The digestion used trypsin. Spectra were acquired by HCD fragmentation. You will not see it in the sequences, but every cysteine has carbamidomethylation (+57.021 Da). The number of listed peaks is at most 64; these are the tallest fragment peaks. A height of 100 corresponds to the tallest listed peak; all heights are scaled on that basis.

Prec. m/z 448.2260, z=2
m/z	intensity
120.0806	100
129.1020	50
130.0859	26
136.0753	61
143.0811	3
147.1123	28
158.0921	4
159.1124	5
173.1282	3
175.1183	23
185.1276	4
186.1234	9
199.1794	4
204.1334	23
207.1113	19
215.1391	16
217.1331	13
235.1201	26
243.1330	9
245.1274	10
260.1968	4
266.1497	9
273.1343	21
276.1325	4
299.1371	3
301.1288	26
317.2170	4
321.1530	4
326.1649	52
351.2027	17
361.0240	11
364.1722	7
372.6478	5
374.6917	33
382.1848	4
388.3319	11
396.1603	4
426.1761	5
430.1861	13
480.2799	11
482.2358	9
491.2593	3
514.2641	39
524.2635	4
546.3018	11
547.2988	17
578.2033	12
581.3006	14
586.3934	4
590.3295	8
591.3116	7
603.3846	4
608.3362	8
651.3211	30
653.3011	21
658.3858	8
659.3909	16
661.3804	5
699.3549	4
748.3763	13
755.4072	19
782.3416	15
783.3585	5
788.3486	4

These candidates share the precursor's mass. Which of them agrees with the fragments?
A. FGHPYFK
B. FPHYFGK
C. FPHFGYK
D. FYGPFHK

B fits best.

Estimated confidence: 99%
Explained peaks: 120.0806 [immonium F], 129.1020 [y1-H2O], 130.0859 [y1-NH3], 136.0753 [immonium Y], 147.1123 [y1], 186.1234 [y2-H2O], 204.1334 [y2], 217.1331 [a2], 235.1201 [int(PH)], 245.1274 [b2], 273.1343 [int(HY-CO)], 301.1288 [int(HY)], 326.1649 [y5^2], 351.2027 [y3], 364.1722 [b3-H2O], 374.6917 [y6^2], 382.1848 [b3], 514.2641 [y4], 651.3211 [y5], 748.3763 [y6]